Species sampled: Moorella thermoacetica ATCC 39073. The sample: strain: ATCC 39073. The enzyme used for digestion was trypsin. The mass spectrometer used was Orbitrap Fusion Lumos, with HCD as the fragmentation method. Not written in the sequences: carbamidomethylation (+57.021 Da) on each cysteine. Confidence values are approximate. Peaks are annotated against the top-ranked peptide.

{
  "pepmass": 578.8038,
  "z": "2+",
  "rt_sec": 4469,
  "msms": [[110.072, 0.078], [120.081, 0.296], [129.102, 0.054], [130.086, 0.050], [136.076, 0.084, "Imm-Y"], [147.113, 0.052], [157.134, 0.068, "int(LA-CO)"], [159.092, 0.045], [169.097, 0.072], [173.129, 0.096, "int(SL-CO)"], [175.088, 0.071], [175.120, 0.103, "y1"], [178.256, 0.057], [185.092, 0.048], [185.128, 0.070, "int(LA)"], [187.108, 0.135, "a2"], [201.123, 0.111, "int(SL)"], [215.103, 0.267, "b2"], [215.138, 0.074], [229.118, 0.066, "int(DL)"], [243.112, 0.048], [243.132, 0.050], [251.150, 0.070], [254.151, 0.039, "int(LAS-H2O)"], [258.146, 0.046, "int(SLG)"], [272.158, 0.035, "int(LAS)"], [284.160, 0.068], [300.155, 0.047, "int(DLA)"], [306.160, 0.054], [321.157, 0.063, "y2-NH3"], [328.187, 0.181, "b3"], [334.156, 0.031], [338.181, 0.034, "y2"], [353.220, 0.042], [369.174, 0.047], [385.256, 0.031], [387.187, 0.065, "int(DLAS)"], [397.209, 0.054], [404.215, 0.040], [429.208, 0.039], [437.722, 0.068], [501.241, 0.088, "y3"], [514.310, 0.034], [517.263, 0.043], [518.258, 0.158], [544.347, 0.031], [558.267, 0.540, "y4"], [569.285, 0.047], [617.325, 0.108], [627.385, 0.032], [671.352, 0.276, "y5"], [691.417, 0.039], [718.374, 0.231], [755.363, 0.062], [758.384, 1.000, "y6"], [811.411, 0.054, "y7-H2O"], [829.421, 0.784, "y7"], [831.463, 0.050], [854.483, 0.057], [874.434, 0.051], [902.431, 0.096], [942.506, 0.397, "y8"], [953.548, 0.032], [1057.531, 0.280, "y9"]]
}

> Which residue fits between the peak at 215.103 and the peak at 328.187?
Gap: 113.084 | Match: leucine or isoleucine (L/I) | Residue mass: 113.084

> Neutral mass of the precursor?
Using (m/z − 1.00728) × 2, the mass is 1155.593 Da.

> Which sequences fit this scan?
VDLASLGYYR - firm, 99%
Another precursor seems to contribute: FWLHNGFITVNQEK, 3+, precursor 578.30. Ions: y1 147.113; b2 334.156; y3 404.215; y4 518.258; y5 617.325; y6 718.374; b6 755.363; y7 831.463; b7 902.431